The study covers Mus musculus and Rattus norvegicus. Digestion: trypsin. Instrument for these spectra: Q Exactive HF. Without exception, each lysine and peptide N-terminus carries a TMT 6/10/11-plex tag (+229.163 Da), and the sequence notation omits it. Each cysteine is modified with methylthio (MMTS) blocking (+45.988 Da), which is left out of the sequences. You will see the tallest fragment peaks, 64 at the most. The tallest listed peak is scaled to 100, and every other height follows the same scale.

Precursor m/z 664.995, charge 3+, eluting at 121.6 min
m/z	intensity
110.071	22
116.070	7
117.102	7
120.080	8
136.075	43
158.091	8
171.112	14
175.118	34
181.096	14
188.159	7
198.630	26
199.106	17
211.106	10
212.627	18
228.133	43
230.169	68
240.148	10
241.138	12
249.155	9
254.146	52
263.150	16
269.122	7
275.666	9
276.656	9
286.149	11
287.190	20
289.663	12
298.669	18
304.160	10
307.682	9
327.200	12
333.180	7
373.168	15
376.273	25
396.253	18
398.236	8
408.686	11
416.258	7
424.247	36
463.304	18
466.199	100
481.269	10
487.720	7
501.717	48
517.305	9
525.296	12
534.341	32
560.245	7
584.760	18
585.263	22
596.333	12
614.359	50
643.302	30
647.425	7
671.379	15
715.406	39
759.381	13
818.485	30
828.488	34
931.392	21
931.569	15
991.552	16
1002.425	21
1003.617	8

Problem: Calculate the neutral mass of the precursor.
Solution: By the relation M = (m/z − 1.00728) × 3, M is 1991.963 Da.

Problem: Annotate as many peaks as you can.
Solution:
  466.199 b7 2+
  230.169 whole tag
  254.146 b3-H2O 2+
  614.359 y5
  501.717 b8 2+
  136.075 imm. Y
  715.406 y6
  424.247 b2
  828.488 y7
  175.118 y1
  110.071 imm. H
  931.392 b7
  1002.425 b8
  287.190 b1
  298.669 b4 2+
  212.627 b2 2+
  396.253 a2
  199.106 internal TP
  263.150 b3 2+
  991.552 y8
  373.168 b5 2+
  171.112 internal TP-CO
  181.096 internal TP-H2O
  289.663 b4-H2O 2+
  596.333 b4
  525.296 b3
  286.149 y2-NH3
  408.686 b6 2+
  307.682 y5 2+
  517.305 y4
  158.091 y1-NH3
  416.258 y3

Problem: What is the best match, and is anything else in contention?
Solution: GHTACADAYLTPTIQR
Confidence: 99%

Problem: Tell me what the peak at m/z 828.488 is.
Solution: The signal at m/z 828.488 is annotated y7: the last 7 residues (LTPTIQR), charge 1+.

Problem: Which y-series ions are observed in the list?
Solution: y1, y3, y4, y5, y6, y7 and y8.

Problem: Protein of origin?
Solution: 5-oxoprolinase (Oplah, Q8K010, Mus musculus), residues 232 to 247 (shared; other genes: 1).

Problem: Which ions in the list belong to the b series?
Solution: b1, b2, b3, b4, b5, b6, b7 and b8.